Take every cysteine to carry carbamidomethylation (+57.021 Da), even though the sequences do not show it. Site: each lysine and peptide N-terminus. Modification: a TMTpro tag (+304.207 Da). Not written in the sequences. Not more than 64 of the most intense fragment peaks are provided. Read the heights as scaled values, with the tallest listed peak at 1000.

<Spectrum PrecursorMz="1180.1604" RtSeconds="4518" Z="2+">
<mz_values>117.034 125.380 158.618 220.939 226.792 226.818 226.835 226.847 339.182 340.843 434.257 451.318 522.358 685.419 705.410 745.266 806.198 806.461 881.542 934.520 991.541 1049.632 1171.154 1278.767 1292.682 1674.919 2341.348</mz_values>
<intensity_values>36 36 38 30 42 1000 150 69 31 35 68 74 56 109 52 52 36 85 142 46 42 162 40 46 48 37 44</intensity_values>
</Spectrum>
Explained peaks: y1 at 451.318, y2 at 522.358, y3 at 685.419, y5 at 881.542, y7 at 1049.632, b1 at 434.257, b4 at 705.410, b5 at 806.461, b7 at 934.520, b8 at 991.541, b15 at 1674.919, b11-H2O at 1292.682, parent-H2O^2 at 1171.154
Assignment: EASLTGAGATFPAPVYAK (99%)
Chemical formula: C96[13C]14H173N21[15N]4O31

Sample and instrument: Enzyme: trypsin. The instrument used was Orbitrap Fusion Lumos.